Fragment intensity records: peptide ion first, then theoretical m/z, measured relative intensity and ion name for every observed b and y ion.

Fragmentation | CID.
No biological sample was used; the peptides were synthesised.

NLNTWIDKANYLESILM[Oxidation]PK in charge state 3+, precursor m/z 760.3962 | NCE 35
228.134 2 b2
244.166 13 y2
309.188 2 y5(2+)
342.177 3 b3
391.201 44 y3
417.225 2 y7(2+)
443.225 6 b4
473.768 4 y8(2+)
504.285 56 y4
528.777 3 b9(2+)
555.299 5 y9(2+)
585.799 11 b10(2+)
612.321 9 y10(2+)
617.369 19 y5
629.304 13 b5
667.330 39 b11(2+)
704.401 54 y6
711.887 18 y12(2+)
723.872 46 b12(2+)
742.388 100 b6
769.400 11 y13(2+)
788.394 23 b13(2+)
825.942 21 y14(2+)
831.910 34 b14(2+)
833.444 53 y7
857.415 13 b7
888.452 42 b15(2+)
918.982 11 y15(2+)
946.528 30 y8
969.506 20 y16(2+)
985.510 11 b8
1026.527 27 y17(2+)
1056.547 8 b9
1067.038 13 b18(2+)
1083.069 7 y18(2+)
1109.591 6 y9
1170.590 4 b10
1223.634 1 y10
1294.671 1 y11
1333.654 4 b11
1422.766 1 y12
1446.738 2 b12
1662.812 1 b14

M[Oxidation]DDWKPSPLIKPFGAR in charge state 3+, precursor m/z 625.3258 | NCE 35
175.119 1 y1
225.627 1 y4(2+)
246.156 1 y2
263.070 5 b2
274.153 3 y5(2+)
303.178 1 y3
338.200 6 y6(2+)
346.639 1 b5(2+)
378.097 11 b3
395.165 4 b6(2+)
438.681 1 b7(2+)
450.246 3 y4
451.285 1 y8(2+)
487.208 3 b8(2+)
499.811 26 y9(2+)
543.327 2 y10(2+)
547.299 100 y5
564.176 8 b4
591.853 35 y11(2+)
600.292 1 b10(2+)
655.901 11 y12(2+)
664.339 1 b11(2+)
675.394 19 y6
692.271 3 b5
712.866 1 b12(2+)
748.940 27 y13(2+)
786.400 1 b13(2+)
788.478 10 y7
789.324 5 b6
806.454 11 y14(2+)
814.911 1 b14(2+)
850.429 1 b15(2+)
863.967 2 y15(2+)
876.356 2 b7
901.562 1 y8
973.408 1 b8
998.615 2 y9
1085.647 1 y10
1086.492 9 b9
1182.699 5 y11
1199.577 15 b10
1310.794 1 y12
1327.672 1 b11
1424.724 1 b12

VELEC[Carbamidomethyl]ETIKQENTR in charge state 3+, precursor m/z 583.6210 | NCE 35
175.119 1 y1
229.118 14 b2
276.167 1 y2
324.159 1 y5(2+)
342.202 2 b3
388.206 2 y6(2+)
390.210 1 y3
444.749 1 y7(2+)
471.245 1 b4
495.272 1 y8(2+)
519.252 1 y4
551.776 1 b9(2+)
559.794 2 y9(2+)
615.805 1 b10(2+)
631.276 1 b5
639.809 10 y10(2+)
647.311 2 y5
680.327 1 b11(2+)
704.330 23 y11(2+)
737.348 1 b12(2+)
760.872 100 y12(2+)
775.406 1 y6
787.872 1 b13(2+)
825.394 16 y13(2+)
861.366 1 b7
888.490 1 y7
974.450 1 b8
989.537 1 y8
1102.545 1 b9
1118.580 1 y9
1278.611 1 y10

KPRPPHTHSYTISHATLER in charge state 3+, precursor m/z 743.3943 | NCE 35
209.126 1 y3(2+)
226.155 2 b2
240.158 1 b4(2+)
304.162 2 y2
357.214 1 b6(2+)
363.698 3 y6(2+)
382.256 11 b3
407.738 7 b7(2+)
417.246 3 y3
463.756 3 y8(2+)
476.267 24 b8(2+)
479.309 2 b4
518.293 21 y4
519.783 21 b9(2+)
576.362 2 b5
589.330 40 y5
595.812 7 y10(2+)
601.315 31 b10(2+)
639.328 15 y11(2+)
651.839 32 b11(2+)
708.381 61 b12(2+)
713.421 30 b6
726.389 80 y6
751.897 5 b13(2+)
758.381 14 y13(2+)
813.421 99 y7
814.468 59 b7
820.426 28 b14(2+)
826.911 5 y14(2+)
855.945 27 b15(2+)
875.437 4 y15(2+)
906.469 8 b16(2+)
923.963 61 y16(2+)
926.505 45 y8
951.527 13 b8
963.011 11 b17(2+)
1002.014 10 y17(2+)
1027.532 100 b18(2+)
1027.553 100 y9
1038.559 1 b9
1050.540 20 y18(2+)
1190.616 32 y10
1201.623 3 b10
1277.648 31 y11
1302.670 1 b11
1414.707 3 y12
1415.754 4 b12
1502.786 1 b13
1515.755 1 y13
1639.845 1 b14
1652.814 1 y14
1811.930 1 b16

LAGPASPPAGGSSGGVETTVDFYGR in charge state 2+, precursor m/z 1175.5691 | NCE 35
339.203 1 b4
395.204 2 y3
410.240 1 b5
497.272 3 b6
542.272 9 y4
594.325 1 b7
657.299 9 y5
691.377 1 b8
694.328 1 y13(2+)
756.367 3 y6
762.414 2 b9
766.355 1 y15(2+)
794.866 1 y16(2+)
819.436 2 b10
830.384 1 y17(2+)
857.415 5 y7
876.457 2 b11
878.910 2 y18(2+)
927.437 100 y19(2+)
958.463 7 y8
963.489 2 b12
970.953 16 y20(2+)
1006.471 1 y21(2+)
1050.521 2 b13
1054.998 23 y22(2+)
1083.509 53 y23(2+)
1087.505 8 y9
1107.543 2 b14
1119.027 2 y24(2+)
1164.564 1 b15
1186.574 1 y10
1243.595 2 y11
1263.633 4 b16
1300.617 5 y12
1387.649 4 y13
1392.675 4 b17
1474.681 3 y14
1493.723 2 b18
1531.702 5 y15
1588.724 8 y16
1594.771 1 b19
1659.761 2 y17
1693.839 4 b20
1756.814 6 y18
1808.866 4 b21
1853.866 32 y19
1940.898 4 y20
1955.935 1 b22

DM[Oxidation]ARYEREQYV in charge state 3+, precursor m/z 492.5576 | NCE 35
263.070 3 b2
281.150 7 y2
327.139 1 b5(2+)
334.107 1 b3
347.680 1 y5(2+)
391.661 2 b6(2+)
409.208 1 y3
412.201 1 y6(2+)
469.711 2 b7(2+)
534.232 4 b8(2+)
538.251 1 y4
571.783 2 y8(2+)
598.262 44 b9(2+)
607.302 14 y9(2+)
653.271 1 b5
679.793 100 b10(2+)
680.819 92 y10(2+)
694.352 1 y5
782.314 1 b6
823.394 1 y6
986.458 1 y7
1067.458 1 b8

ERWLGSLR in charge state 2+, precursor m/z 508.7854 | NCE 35
175.119 6 y1
273.174 1 y5(2+)
286.151 6 b2
288.203 2 y2
293.161 1 b4(2+)
365.188 1 b6(2+)
366.214 1 y6(2+)
375.235 2 y3
432.257 15 y4
444.264 100 y7(2+)
472.230 1 b3
545.341 8 y5
585.314 3 b4
642.336 2 b5
729.368 4 b6
731.420 24 y6
842.452 12 b7
887.521 1 y7